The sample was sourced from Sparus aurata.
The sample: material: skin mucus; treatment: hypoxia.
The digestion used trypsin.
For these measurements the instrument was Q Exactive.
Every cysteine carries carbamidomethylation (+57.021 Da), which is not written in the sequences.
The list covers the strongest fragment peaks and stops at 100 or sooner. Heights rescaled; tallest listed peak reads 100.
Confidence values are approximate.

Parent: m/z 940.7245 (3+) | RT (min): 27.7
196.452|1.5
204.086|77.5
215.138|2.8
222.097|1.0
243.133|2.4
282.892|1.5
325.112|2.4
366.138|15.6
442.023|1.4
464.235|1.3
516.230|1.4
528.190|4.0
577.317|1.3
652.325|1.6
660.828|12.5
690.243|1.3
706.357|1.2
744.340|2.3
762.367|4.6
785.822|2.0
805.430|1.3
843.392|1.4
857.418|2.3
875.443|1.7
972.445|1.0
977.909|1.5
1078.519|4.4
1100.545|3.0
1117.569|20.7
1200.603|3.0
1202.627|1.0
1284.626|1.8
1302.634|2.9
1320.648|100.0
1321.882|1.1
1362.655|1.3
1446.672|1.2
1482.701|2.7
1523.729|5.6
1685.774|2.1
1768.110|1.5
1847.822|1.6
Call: LEGSEVELN(HexNAc2Hex8)K
Estimated probability: 90%
Could also be: none close
Backbone bonds with an ion: 4 of 9
From protein: VWFD domain-containing protein (A0A671UB16)
What each peak is: 204.09: ox HexNAc, 215.14: a2, 243.13: b2, 366.14: ox HexHexNAc, 516.23: b5, 528.19: ox Hex2HexNAc, 660.83: Y1(2+), 744.34: b7, 762.37: Y2(2+), 843.39: Y3(2+), 857.42: b8, 875.44: y8, 1117.57: Y0, 1320.65: Y1, 1523.73: Y2, 1685.77: Y3, 1847.82: Y4